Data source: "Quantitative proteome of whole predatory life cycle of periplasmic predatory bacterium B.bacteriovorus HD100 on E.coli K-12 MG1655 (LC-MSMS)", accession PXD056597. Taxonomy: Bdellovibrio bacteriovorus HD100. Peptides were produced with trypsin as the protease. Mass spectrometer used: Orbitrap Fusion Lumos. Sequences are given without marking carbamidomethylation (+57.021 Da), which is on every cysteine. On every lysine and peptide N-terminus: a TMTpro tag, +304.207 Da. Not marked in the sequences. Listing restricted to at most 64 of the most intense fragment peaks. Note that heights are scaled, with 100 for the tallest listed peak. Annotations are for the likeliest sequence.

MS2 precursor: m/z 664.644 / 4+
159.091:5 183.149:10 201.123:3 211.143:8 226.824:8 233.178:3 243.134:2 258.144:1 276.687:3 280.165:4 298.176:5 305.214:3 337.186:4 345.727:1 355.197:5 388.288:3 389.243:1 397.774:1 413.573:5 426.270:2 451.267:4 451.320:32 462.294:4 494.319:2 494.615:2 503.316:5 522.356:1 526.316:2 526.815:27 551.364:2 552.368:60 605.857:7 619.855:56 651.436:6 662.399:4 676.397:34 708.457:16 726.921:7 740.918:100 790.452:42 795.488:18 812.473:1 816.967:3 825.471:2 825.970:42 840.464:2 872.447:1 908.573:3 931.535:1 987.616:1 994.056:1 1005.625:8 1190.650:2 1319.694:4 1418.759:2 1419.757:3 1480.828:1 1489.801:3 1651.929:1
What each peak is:
- b7(2+), 740.918
- y2, 552.368
- b5(2+), 619.855
- b9(2+), 825.970
- b8(2+), 790.452
- b6(2+), 676.397
- y1, 451.320
- b4(2+), 526.815
- y5, 795.488
- y4, 708.457
- internal PL-CO, 183.149
- y7, 1005.625
- internal PL, 211.143
- y3, 651.436
- internal PLS, 298.176
- y7(2+), 503.316
- immonium W, 159.091
- internal PLSG, 355.197
- internal PLS-H2O, 280.165
- b3(2+), 462.294
- y2(2+), 276.687
- b9-H2O(2+), 816.967
- y6, 908.573
- tag ion, 305.214
- internal LS, 201.123
- internal IE, 243.134
- internal LSG, 258.144
- b2(2+), 397.774
- b7, 1480.828
- y4-H2O(2+), 345.727
- y5-H2O(2+), 389.243
- y7-H2O, 987.616
- b13-H2O(2+), 994.056
Suggested sequence: GKEEWIEVAPLSGVTK
Assignment confidence: 0.99
Explained intensity: 87%
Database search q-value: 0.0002
Source protein: Uncharacterized protein (Bd1235, Q6MNL3)
Protein positions: 98-113
Order taken from the database: G1-K2